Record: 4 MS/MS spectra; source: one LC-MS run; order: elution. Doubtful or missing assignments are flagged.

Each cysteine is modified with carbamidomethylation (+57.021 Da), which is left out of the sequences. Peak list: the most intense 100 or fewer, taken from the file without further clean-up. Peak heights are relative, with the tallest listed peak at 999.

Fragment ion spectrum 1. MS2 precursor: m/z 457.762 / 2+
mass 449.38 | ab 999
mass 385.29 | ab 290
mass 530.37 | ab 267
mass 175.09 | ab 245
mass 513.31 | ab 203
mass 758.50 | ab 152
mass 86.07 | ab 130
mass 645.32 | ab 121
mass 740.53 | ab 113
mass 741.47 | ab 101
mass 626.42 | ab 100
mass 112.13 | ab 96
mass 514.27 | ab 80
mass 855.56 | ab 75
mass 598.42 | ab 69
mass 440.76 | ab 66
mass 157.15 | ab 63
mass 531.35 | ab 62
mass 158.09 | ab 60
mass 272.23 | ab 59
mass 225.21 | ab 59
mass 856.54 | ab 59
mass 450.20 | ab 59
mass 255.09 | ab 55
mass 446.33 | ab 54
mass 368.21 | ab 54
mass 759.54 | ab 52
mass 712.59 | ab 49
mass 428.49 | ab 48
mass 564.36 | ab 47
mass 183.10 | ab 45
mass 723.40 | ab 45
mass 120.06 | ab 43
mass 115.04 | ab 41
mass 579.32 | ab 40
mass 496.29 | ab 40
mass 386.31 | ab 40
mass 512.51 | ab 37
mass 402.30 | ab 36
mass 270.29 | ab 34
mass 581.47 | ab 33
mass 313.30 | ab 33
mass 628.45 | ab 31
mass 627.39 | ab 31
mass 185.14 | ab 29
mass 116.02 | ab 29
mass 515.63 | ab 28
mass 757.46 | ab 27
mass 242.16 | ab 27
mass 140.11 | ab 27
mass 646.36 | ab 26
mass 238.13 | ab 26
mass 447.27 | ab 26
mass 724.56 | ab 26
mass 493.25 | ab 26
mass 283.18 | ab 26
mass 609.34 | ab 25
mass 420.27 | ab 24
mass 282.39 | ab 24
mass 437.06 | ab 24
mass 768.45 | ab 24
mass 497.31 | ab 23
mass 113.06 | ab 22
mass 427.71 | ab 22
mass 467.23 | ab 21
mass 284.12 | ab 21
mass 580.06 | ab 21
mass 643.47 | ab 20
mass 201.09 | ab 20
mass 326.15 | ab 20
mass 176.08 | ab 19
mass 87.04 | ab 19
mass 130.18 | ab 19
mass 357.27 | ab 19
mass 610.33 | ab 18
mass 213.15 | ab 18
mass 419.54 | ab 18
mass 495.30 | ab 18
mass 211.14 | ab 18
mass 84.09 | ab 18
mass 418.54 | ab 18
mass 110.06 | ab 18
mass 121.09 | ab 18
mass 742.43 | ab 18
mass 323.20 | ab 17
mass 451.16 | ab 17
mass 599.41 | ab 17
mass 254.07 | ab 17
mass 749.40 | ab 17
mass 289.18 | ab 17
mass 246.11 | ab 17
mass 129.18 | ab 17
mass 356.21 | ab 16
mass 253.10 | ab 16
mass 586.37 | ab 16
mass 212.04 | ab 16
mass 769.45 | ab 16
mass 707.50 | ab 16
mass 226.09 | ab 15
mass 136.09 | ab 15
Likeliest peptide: no confident match
Precursor neutral mass: 913.509 Da

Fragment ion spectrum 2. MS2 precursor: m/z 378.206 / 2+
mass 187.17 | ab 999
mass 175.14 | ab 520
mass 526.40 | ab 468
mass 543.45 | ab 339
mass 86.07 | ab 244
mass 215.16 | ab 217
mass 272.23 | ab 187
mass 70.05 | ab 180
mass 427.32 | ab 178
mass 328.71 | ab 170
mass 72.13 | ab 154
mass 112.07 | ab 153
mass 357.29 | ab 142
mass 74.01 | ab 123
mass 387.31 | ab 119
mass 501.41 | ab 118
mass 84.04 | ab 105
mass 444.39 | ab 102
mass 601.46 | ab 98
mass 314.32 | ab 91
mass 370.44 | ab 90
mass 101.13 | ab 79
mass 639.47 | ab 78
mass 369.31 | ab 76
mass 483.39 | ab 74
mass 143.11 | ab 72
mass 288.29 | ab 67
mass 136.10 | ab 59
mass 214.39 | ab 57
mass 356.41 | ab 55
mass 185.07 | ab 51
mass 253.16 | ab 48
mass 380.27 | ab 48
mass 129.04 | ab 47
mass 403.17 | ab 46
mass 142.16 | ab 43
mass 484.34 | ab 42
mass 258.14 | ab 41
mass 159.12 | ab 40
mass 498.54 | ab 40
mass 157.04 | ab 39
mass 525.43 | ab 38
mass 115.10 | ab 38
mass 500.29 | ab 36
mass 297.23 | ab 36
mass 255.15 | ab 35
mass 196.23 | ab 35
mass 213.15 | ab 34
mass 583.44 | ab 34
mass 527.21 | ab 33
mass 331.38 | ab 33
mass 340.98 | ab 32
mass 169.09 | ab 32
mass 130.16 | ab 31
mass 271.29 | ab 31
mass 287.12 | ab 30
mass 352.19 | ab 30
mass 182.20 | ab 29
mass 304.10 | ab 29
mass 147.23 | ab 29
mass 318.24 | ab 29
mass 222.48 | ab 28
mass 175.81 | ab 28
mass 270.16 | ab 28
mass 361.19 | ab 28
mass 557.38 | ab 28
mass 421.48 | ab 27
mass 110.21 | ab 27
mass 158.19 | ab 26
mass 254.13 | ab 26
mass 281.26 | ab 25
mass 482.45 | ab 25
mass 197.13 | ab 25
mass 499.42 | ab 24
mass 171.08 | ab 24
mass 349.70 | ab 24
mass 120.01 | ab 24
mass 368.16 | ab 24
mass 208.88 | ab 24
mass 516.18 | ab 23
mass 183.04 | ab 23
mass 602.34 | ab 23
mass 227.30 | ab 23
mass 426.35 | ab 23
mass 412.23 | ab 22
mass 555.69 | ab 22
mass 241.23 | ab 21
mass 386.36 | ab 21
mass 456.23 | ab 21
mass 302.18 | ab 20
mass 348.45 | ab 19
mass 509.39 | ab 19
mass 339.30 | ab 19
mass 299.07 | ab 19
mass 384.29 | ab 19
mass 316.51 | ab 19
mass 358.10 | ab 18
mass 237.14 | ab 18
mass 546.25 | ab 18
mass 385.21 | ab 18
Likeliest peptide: SVAEPPR [55%]
Precursor neutral mass: 754.397 Da
Assignments: 70.05: imm(P) | 72.13: imm(V) | 159.12: a2 | 175.14: y1 | 187.17: b2 | 258.14: b3 | 272.23: y2 | 387.31: b4

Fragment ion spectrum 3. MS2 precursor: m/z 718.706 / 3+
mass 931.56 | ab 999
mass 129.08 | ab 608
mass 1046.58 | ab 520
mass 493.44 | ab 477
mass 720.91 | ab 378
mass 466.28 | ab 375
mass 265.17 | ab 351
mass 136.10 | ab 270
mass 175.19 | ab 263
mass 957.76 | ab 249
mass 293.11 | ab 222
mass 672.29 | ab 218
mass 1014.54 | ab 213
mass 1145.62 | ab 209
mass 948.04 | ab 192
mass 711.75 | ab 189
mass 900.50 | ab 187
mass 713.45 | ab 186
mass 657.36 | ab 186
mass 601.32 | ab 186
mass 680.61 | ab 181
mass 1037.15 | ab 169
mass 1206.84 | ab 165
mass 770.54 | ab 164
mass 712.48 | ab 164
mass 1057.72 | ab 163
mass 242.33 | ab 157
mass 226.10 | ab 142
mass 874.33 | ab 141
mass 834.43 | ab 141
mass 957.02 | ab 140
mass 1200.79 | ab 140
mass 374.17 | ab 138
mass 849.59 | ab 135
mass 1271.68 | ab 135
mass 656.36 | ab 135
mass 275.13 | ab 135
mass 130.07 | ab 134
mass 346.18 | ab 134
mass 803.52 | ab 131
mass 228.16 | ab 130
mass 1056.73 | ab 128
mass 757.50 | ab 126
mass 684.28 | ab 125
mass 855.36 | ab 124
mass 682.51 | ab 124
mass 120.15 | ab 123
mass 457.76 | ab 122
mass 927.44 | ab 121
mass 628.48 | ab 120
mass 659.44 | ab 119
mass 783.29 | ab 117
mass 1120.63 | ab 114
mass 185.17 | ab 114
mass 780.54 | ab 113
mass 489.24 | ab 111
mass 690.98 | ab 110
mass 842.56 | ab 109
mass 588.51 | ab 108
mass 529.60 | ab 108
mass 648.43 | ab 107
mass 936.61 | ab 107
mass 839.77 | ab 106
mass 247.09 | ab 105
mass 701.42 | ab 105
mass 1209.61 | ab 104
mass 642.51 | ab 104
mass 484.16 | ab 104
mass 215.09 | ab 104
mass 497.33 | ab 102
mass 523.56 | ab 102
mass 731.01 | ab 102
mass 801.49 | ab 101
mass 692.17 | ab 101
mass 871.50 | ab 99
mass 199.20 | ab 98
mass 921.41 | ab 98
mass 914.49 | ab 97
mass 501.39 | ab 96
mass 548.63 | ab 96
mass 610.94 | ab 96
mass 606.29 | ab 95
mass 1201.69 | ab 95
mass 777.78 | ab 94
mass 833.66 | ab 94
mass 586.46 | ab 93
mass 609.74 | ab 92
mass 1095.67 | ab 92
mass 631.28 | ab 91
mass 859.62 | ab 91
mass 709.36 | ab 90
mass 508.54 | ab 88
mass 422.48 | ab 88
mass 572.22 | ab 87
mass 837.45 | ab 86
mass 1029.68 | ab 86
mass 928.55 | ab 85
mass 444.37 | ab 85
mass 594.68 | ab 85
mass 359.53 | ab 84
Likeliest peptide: unknown
Precursor neutral mass: 2153.096 Da

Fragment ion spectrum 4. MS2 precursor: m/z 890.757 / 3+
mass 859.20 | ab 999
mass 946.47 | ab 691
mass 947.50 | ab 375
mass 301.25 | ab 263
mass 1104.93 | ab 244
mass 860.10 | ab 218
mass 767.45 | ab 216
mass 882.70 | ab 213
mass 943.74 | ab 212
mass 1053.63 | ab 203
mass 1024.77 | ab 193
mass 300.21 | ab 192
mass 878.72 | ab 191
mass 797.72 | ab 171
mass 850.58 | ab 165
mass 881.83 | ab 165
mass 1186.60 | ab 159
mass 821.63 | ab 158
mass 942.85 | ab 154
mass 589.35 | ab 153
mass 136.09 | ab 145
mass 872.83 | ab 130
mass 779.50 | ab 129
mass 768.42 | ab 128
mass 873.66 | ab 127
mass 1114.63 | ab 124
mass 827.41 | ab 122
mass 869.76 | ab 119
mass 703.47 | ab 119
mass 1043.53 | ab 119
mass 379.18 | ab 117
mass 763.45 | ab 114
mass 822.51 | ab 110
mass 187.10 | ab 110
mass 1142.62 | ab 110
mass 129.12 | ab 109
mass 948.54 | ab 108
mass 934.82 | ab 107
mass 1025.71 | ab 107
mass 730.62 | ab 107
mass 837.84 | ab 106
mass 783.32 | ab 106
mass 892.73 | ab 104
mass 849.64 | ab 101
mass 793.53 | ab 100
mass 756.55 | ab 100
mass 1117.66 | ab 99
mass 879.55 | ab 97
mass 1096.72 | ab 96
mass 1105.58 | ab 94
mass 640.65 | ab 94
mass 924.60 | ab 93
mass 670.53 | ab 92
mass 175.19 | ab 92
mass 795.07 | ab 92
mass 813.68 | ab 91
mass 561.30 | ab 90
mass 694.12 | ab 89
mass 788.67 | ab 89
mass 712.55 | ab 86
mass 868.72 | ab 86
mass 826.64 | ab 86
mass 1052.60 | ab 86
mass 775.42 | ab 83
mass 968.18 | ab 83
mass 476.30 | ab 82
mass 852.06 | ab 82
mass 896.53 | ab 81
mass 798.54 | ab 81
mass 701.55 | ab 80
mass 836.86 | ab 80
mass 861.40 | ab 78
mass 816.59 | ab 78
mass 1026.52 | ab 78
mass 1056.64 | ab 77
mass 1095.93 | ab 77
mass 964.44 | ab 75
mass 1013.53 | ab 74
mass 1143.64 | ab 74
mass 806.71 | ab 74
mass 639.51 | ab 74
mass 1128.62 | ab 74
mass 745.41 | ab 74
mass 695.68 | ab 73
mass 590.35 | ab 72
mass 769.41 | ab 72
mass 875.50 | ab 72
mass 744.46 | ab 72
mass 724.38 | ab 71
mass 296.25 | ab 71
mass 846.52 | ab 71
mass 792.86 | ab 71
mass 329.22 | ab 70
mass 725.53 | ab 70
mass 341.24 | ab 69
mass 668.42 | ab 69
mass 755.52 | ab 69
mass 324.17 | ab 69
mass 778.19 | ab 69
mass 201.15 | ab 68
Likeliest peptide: GELYCYENGPTGLVTLKEDTEPGK [95%]
Monoisotopic mass: 2669.2531 Da
From protein: Lsm12, putative (TGME49_232720, A0A125YLI2)
Precursor neutral mass: 2669.249 Da
Assignments: 129.12: y1-H2O | 136.09: imm(Y) | 187.10: b2 | 300.21: b3 | 301.25: y3 | 694.12: y13²⁺ | 744.46: y14²⁺ | 775.42: y7 | 792.86: y15²⁺ | 821.63: y16²⁺ | 875.50: b16-H2O²⁺ | 878.72: y17²⁺ | 942.85: y18²⁺ | 1024.77: y19²⁺ | 1104.93: y20²⁺ | 1117.66: y10

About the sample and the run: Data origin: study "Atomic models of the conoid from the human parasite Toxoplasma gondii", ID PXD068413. Sample source (organism): Toxoplasma gondii. Digestion was done with trypsin. Measurements were performed with Orbitrap Eclipse as the instrument. Expect fragment mass errors of up to 0.5 m/z.